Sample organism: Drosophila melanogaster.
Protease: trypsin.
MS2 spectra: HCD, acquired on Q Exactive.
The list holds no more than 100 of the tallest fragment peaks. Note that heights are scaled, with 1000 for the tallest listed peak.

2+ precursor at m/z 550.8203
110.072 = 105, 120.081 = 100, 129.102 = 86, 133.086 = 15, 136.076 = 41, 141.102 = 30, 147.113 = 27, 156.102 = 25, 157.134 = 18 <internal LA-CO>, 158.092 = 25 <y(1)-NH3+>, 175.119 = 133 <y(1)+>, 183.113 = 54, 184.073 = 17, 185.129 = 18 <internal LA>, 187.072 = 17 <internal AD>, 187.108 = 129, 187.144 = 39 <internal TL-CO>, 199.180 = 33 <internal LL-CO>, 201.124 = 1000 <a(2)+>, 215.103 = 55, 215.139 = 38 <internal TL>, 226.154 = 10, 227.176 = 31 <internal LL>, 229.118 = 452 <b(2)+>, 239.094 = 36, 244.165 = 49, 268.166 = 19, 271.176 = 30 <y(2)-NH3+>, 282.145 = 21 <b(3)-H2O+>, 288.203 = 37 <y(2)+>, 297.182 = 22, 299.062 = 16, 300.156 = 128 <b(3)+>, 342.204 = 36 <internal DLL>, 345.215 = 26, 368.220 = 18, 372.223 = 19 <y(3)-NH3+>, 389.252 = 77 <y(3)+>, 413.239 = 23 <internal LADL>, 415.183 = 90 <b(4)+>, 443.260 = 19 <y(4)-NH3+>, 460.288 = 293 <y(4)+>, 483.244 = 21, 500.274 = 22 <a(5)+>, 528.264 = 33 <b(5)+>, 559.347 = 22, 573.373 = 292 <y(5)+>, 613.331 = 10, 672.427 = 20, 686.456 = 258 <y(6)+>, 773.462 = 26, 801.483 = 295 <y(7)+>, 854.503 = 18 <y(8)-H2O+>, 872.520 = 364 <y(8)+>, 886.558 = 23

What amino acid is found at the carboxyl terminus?
R = arginine.

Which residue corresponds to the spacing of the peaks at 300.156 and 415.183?
Delta = 115.027; match: aspartate (D) (residue mass 115.027).

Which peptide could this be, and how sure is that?
DLADLLATLR (99%)

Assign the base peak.
m/z: 201.124 | Ion: a(2)+ | Description: the first 2 residues (DL), charge 1+, minus CO

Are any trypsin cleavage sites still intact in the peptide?
Missed cleavages: none.

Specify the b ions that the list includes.
b2, b3, b4 and b5.